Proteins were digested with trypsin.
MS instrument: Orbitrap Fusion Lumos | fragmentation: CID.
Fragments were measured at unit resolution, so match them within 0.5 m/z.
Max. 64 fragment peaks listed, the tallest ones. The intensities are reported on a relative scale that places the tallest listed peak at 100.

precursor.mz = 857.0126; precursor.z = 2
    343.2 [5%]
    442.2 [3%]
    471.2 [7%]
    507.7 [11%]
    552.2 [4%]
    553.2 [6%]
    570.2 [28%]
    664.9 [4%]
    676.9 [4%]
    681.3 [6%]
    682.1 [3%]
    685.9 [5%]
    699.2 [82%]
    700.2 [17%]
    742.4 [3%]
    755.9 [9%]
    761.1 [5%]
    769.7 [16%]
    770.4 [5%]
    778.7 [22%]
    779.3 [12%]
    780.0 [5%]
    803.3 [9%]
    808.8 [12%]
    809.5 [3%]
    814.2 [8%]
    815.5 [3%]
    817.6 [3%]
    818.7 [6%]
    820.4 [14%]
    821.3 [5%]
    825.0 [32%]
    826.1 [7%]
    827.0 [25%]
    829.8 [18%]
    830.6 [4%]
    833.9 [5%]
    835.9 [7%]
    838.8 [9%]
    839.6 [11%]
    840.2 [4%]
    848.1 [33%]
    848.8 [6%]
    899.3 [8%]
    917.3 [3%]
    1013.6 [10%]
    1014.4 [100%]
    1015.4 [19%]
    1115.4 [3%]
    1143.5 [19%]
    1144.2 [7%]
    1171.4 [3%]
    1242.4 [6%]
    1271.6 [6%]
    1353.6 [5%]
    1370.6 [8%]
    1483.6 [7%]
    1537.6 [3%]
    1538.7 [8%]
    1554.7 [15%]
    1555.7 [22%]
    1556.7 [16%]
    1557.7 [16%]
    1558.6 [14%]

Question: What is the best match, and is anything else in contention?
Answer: {"(tmt)-LQAK(tmt)DEQGPIR": "99%"}

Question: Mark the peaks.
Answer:
442.2	y4
570.2	y5
699.2	y6
814.2	y7
1171.4	y8
1242.4	y9
1370.6	y10
685.9	y10^2+
343.2	b1
471.2	b2
899.3	b4
1014.4	b5
507.7	b5^2+
1143.5	b6
1271.6	b7
1538.7	b10
552.2	y5-18
553.2	y5-17
681.3	y6-18
1353.6	y10-17
848.1	prec-18^2+
700.2	y6 isotope
1015.4	b5 isotope

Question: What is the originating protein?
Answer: N-terminal kinase-like protein (SCYL1, Q96KG9), residues 435 to 445.

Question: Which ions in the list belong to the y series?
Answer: y4, y5, y6, y7, y8, y9 and y10.

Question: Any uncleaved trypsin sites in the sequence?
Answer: 1 found, after K4.